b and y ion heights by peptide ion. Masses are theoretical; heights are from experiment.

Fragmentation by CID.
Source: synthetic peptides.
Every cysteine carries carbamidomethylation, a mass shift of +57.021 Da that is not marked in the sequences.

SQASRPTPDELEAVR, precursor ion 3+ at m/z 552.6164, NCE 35
173.116|1 (y3^2+)
175.119|5 (y1)
216.098|84 (b2)
237.637|1 (y4^2+)
274.187|7 (y2)
287.135|20 (b3)
294.179|3 (y5^2+)
314.164|1 (b6^2+)
345.224|29 (y3)
358.701|1 (y6^2+)
364.688|10 (b7^2+)
374.167|2 (b4)
413.214|3 (b8^2+)
416.214|1 (y7^2+)
464.740|90 (y8^2+)
474.267|66 (y4)
515.264|3 (y9^2+)
530.268|14 (b5)
535.249|80 (b10^2+)
563.791|8 (y10^2+)
587.351|33 (y5)
591.791|30 (b11^2+)
627.321|2 (b6)
641.841|10 (y11^2+)
656.312|15 (b12^2+)
685.357|100 (y12^2+)
691.831|12 (b13^2+)
716.394|20 (y6)
728.369|40 (b7)
741.365|6 (b14^2+)
825.421|1 (b8)
831.421|8 (y7)
928.473|17 (y8)
940.448|3 (b9)
1029.521|1 (y9)
1069.491|5 (b10)
1126.574|2 (y10)
1182.575|1 (b11)
1369.707|1 (y12)

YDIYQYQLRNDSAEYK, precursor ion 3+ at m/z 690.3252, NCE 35
220.113|1 (y3^2+)
279.098|9 (b2)
299.148|1 (y5^2+)
310.176|3 (y2)
392.182|8 (b3)
439.219|1 (y3)
491.733|4 (y8^2+)
510.256|2 (y4)
548.275|6 (y9^2+)
555.245|3 (b4)
612.304|8 (y10^2+)
622.309|3 (b9^2+)
679.330|4 (b10^2+)
683.304|1 (b5)
693.836|2 (y11^2+)
712.315|1 (y6)
736.844|2 (b11^2+)
757.865|40 (y12^2+)
815.878|1 (b13^2+)
826.358|3 (y7)
839.397|100 (y13^2+)
846.367|2 (b6)
880.400|4 (b14^2+)
895.939|77 (y14^2+)
953.453|18 (y15^2+)
961.931|1 (b15^2+)
974.425|1 (b7)
1087.510|1 (b8)
1095.543|1 (y9)
1223.601|1 (y10)
1243.611|1 (b9)
1357.654|1 (b10)
1514.723|1 (y12)

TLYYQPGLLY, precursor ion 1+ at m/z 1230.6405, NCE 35
378.202|2 (b3)
408.249|1 (y3)
465.271|1 (y4)
541.266|1 (b4)
562.324|100 (y5)
669.324|6 (b5)
690.382|9 (y6)
766.377|1 (b6)
823.398|3 (b7)
853.445|5 (y7)
936.483|45 (b8)
1016.509|5 (y8)
1049.567|100 (b9)
1129.593|1 (y9)

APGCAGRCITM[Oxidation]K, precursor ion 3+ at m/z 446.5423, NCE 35
147.113|2 (y1)
169.097|5 (b2)
198.102|1 (y3^2+)
226.119|1 (b3)
294.148|1 (y2)
335.658|1 (b7^2+)
386.149|2 (b4)
395.196|2 (y3)
412.710|2 (y6^2+)
415.673|1 (b8^2+)
441.220|4 (y7^2+)
457.186|1 (b5)
472.215|1 (b9^2+)
476.739|9 (y8^2+)
508.280|1 (y4)
514.208|1 (b6)
522.739|1 (b10^2+)
556.754|7 (y9^2+)
585.265|100 (y10^2+)
596.257|8 (b11^2+)
633.791|39 (y11^2+)
668.311|1 (y5)
670.309|1 (b7)
824.412|1 (y6)
830.340|1 (b8)
881.433|1 (y7)
943.424|1 (b9)
952.470|1 (y8)
1044.471|1 (b10)